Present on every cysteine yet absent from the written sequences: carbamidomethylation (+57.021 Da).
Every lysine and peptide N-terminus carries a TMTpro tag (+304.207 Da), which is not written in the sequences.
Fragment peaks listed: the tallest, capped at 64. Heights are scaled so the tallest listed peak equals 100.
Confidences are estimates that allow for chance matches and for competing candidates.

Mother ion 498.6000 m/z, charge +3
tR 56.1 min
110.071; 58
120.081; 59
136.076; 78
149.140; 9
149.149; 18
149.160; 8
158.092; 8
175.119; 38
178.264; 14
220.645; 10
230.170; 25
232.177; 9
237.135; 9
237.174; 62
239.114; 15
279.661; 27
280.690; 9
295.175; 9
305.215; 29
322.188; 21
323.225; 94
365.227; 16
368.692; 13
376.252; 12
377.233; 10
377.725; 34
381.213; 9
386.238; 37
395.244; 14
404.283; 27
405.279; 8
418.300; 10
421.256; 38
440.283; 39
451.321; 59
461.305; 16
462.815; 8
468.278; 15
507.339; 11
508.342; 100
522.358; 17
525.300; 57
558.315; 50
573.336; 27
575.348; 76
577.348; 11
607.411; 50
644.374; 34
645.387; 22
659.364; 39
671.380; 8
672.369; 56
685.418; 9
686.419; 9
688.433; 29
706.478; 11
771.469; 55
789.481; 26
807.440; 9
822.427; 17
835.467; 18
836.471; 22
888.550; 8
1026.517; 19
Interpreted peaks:
  175.119 y1 +R
  322.188 y2 +F
  421.256 y3 +V
  558.315 y4 +H
  279.661 y4^2
  659.364 y5 +T
  822.427 y6 +Y
  1026.517 y8 +GF
  468.278 b1 +Y
  525.300 b2 +G
  672.369 b3 +F
  158.092 y1-NH3
  440.283 a1
  644.374 a3
  110.071 immonium H
  120.081 immonium F
  136.076 immonium Y
  305.215 intact tag
Best candidate: YGFYTHVFR
Certainty: confident
Alternative assignments: none
Elemental formula: C67[13C]7H101N15[15N]2O16
Calculated mass: 1492.7788 Da
Precursor error: -0.4 ppm
Share of listed intensity explained: 39%
Bond coverage: 8 of 8
Observed mass: 1492.778 Da
Order not shown by the fragments: none

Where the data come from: Derived from Mus musculus. Sample conditions: material: heart. Proteins were cut into peptides with trypsin. The instrument in this experiment was Orbitrap Fusion Lumos; ions were fragmented by HCD.